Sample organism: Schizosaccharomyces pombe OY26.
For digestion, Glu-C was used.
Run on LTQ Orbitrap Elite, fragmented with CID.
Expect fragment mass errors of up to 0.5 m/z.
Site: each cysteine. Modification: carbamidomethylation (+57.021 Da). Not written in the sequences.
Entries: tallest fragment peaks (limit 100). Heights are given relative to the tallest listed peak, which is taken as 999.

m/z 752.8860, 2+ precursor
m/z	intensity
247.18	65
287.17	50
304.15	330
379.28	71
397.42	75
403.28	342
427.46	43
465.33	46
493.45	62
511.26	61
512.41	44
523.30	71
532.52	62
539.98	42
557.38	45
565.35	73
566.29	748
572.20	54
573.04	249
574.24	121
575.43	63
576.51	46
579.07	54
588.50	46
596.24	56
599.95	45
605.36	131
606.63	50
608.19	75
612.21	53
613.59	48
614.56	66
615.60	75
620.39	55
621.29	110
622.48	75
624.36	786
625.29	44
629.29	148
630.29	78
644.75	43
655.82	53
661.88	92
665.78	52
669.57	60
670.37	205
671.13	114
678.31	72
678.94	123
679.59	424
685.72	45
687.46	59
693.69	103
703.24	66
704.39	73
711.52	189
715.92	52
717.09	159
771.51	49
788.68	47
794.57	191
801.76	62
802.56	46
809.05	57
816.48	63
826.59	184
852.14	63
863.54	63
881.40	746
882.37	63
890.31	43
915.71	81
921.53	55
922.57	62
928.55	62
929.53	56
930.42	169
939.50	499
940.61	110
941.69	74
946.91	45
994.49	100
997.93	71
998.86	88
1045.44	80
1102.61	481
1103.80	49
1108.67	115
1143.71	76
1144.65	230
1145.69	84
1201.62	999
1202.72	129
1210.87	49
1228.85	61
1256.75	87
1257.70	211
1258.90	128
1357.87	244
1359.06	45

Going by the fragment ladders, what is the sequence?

At charge 2+, a precursor m/z of 752.8860 gives a neutral mass of 1503.757 Da.

The y series is read from the C-terminus and starts from water plus a proton (19.018):
y2 304.15: +285.13 = maybe E + R, or V + W; order not shown
y3 403.28: +99.13 = V
y4 566.29: +163.01 = Y
y6 794.57: +228.28 = maybe D + L/I, or E + V, or M + P, or N + N; order not shown
y7 881.40: +86.83 = S
y8 994.49: +113.09 = L/I
y9 1108.67: +114.18 = N
What remains between the final y ion and the whole peptide (MH+)? 396.09 = residues left unassigned

b ladder, starting at 1.007 for a proton, read from the N-terminus:
b 397.42: +396.41 = residues left unassigned
b 511.26: +113.84 = N
b 624.36: +113.10 = L/I
b 711.52: +87.16 = S
b 826.59: +115.07 = D
b 939.50: +112.91 = L/I
b 1102.61: +163.11 = Y
b 1201.62: +99.01 = V
b 1357.87: +156.25 = R
Gap between the last b ion and the whole peptide (MH+, less water): 128.88 = E

These steps get as far as {396.41}NLSDLYVRE, leaving the gaps open. Any L could be I.

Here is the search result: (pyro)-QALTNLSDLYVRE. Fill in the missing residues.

The gap of 396.41 is (pyro)-QALT, calculated 396.201.
Calculated mass 1503.757 Da; observed 1503.757 Da.

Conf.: 0.99
Annotated peaks: 304.15 -> y2; 403.28 -> y3; 566.29 -> y4; 794.57 -> y6; 881.40 -> y7; 994.49 -> y8; 1108.67 -> y9; 605.36 -> y10^2; 661.88 -> y11^2; 397.42 -> b4; 511.26 -> b5; 624.36 -> b6; 711.52 -> b7; 826.59 -> b8; 939.50 -> b9; 1102.61 -> b10; 1201.62 -> b11; 1357.87 -> b12; 287.17 -> y2-NH3; 863.54 -> y7-H2O; 379.28 -> b4-H2O; 921.53 -> b9-H2O; 922.57 -> b9-NH3; 679.59 -> y5 or b12^2; 625.29 -> b6+i; 882.37 -> y7+i; 940.61 -> b9+i; 1103.80 -> b10+i; 1202.72 -> b11+i; 1359.06 -> b12+i